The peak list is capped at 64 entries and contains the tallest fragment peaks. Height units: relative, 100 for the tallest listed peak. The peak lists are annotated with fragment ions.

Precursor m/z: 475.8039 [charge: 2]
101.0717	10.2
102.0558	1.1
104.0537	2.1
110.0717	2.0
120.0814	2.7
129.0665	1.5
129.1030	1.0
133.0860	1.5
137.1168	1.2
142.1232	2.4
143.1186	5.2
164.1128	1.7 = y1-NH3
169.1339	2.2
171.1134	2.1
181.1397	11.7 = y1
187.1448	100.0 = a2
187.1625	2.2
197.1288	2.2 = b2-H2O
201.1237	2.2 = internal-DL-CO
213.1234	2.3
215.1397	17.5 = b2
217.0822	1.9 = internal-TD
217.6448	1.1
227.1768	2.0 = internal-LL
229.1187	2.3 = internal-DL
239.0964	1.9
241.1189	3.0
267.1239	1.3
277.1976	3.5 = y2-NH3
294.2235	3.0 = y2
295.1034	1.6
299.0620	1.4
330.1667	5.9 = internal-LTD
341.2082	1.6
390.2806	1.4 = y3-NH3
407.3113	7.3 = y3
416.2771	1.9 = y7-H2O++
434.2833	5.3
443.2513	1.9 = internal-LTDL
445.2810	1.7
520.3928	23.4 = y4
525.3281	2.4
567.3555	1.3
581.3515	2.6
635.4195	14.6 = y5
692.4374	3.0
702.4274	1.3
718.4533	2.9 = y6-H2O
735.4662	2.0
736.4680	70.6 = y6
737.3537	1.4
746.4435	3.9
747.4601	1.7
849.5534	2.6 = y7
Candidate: TLTDLLLR(+6) (prob. 0.99)
Molecular formula: C36[13C]6H77N11O13
Calculated monoisotopic mass: 949.5904 Da
Precursor error: +3.0 ppm
Intensity explained: 78%
Bonds covered: 7 of 7
Organism: Homo sapiens

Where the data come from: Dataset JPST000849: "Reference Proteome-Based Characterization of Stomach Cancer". In terms of species, the sample is from Homo sapiens. The sample: strain: SNU-16; material: cells; health: stomach cancer; fraction: fraction 6. Proteins were digested with trypsin. Precursors were fragmented using HCD; instrument: Q Exactive.